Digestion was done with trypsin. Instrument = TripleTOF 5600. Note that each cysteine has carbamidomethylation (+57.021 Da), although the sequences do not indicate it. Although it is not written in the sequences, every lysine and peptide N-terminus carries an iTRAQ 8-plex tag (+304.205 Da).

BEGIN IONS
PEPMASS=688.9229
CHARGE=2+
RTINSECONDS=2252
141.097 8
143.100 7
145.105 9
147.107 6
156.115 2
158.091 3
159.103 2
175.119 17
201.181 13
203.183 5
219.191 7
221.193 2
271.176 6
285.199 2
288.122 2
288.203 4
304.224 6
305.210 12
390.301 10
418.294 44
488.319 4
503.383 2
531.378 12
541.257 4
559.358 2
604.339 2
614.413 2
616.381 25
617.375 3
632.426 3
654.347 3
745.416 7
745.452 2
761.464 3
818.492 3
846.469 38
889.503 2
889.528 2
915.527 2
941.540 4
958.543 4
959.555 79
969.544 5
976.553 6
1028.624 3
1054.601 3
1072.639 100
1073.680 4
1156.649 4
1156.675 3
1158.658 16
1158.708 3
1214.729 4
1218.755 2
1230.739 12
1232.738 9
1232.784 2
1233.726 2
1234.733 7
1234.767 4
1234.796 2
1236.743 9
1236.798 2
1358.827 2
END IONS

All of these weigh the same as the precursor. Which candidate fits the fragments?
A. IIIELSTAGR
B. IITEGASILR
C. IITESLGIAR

(B)
The b and y ion matches total 6 for A, 15 for B and 9 for C.

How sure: 99%
Ion assignments:
175.119  y1
288.203  y2
488.319  y4
559.358  y5
616.381  y6
745.416  y7
846.469  y8
959.555  y9
418.294  b1
531.378  b2
632.426  b3
761.464  b4
818.492  b5
889.528  b6
976.553  b7
158.091  y1-NH3
271.176  y2-NH3
941.540  y9-H2O
614.413  b3-H2O
958.543  b7-H2O
390.301  a1
503.383  a2
305.210  intact tag